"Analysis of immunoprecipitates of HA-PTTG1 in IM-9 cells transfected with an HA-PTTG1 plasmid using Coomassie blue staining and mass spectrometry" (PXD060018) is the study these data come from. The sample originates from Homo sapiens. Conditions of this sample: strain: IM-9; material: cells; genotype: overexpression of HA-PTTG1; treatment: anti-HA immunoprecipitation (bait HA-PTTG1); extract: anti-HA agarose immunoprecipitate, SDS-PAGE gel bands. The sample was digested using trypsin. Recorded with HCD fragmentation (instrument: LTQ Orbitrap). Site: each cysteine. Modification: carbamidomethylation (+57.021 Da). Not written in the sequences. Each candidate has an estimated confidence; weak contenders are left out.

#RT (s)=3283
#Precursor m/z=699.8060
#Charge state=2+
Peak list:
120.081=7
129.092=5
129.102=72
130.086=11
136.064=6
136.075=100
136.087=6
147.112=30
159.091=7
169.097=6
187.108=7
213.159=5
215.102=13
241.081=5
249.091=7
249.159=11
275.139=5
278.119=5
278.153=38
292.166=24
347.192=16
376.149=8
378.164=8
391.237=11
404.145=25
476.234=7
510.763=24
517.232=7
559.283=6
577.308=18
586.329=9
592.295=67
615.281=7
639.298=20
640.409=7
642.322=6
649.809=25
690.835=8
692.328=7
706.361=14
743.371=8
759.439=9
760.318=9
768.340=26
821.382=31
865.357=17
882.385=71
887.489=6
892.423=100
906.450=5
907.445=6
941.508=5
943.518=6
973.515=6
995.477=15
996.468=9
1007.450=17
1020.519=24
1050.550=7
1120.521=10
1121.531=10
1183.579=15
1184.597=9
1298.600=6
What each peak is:
- y1 +K, 147.11
- y3 +AE, 347.19
- y4 +E, 476.23
- y5 +Y, 639.30
- y6 +E, 768.34
- y7 +N, 882.39
- y8 +L, 995.48
- b2 +[Gln->pyro-Glu]-QE, 241.08
- b3 +Y, 404.15
- b4 +L, 517.23
- b6 +NE, 760.32
- y1-H2O, 129.10
- y1-NH3, 130.09
- y7-NH3, 865.36
- a3, 376.15
- imm(Y), 136.08
Proposed peptides:
  [Gln->pyro-Glu]-QEYLNEYEAEK (0.99)
PTMs: cyclisation to pyroglutamate on the N-terminus
Elemental formula: C62H87N13O24
Calculated mass: 1397.5987 Da
Error: -0.9 ppm
Cleavages seen: 8 of 10
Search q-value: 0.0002
Protein match: SWI/SNF-related matrix-associated actin-dependent regulator of chromatin subfamily E member 1 (SMARCE1, Q969G3)
Protein positions: 113-123
Protein's organism: Homo sapiens
Observed mass: 1397.597 Da
Stretches of unproven order: Q1-E2, A9-E10